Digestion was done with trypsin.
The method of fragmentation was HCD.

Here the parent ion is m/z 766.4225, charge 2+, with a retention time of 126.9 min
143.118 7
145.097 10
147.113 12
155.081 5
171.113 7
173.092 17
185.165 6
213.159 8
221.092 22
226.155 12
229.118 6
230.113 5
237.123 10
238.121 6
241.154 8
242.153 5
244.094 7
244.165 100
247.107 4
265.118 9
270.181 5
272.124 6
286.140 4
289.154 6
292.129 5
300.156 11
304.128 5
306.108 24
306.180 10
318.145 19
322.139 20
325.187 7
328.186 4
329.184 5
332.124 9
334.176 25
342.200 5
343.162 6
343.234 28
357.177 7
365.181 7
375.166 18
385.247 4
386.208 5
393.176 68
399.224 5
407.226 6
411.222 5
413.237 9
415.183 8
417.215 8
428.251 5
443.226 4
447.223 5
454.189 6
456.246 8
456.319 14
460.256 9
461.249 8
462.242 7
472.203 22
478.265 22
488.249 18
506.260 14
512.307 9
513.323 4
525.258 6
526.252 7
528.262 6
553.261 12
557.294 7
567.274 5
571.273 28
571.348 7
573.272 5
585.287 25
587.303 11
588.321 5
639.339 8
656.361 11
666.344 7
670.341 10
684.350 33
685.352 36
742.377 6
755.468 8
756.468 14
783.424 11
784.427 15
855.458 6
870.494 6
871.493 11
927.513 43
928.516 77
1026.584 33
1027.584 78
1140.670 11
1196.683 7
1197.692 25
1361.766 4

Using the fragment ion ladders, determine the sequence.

A neutral mass of 1530.830 Da follows from the precursor at m/z 766.4225 with charge 2+.

y series read C-terminus first; origin at water plus a proton (19.018):
y1 147.113: +128.095 = K
y2 244.165: +97.052 = P
y3 343.234: +99.069 = V
y4 456.319: +113.085 = L/I
y5 571.348: +115.029 = D
y7 755.468: +184.120 = a gap, perhaps A + L/I
y8 870.494: +115.026 = D
y9 927.513: +57.019 = G
y10 1026.584: +99.071 = V
y12 1196.683: +170.099 = a gap, perhaps A + V, or G + L/I
Going from the last y ion to the whole peptide (MH+): 335.15 = a stretch that the mass alone does not identify

b series | from N-terminus | start H+ (1.007):
b2 173.092: +172.085 = a gap, perhaps A + T
b4 393.176: +220.084 = a gap, perhaps G + Y
b5 506.260: +113.084 = L/I

From b 173.092, y 1196.683 and the neutral mass: 163.07 = Y
From b 393.176, y 1196.683 and the neutral mass: 57.01 = G

From these steps alone: [172.085 Da]YGLVGD[184.120 Da]DLVPK. Any L could be I.

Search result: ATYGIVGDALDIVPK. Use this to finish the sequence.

- AT: calculated 172.085, observed 172.085
- AL: calculated 184.121, observed 184.120
Total: 1530.829 Da calculated, 1530.830 Da from the precursor.

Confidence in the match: confident
Explained peaks: y2 = 244.17; b4 = 393.18; y9 = 927.51; y10 = 1026.58; y3 = 343.23; internal-YGI = 334.18; a5 = 478.27; internal-TYG = 322.14; b3-H2O = 318.15; b4-H2O = 375.17; b5-H2O = 488.25; b2 = 173.09; b5 = 506.26; y4 = 456.32; y1 = 147.11; y2-H2O = 226.16; internal-DAL = 300.16; a2 = 145.10; internal-ALDI = 413.24; internal-DALD = 415.18; y7 = 755.47; a4 = 365.18; internal-GDAL = 357.18; y12 = 1196.68; y5 = 571.35; internal-GDA = 244.09; internal-VGD = 272.12; y8 = 870.49; internal-VGDA = 343.16; internal-GIV = 270.18; internal-LDI = 342.20; b2-H2O = 155.08; internal-TYG-H2O = 304.13; internal-DIV = 328.19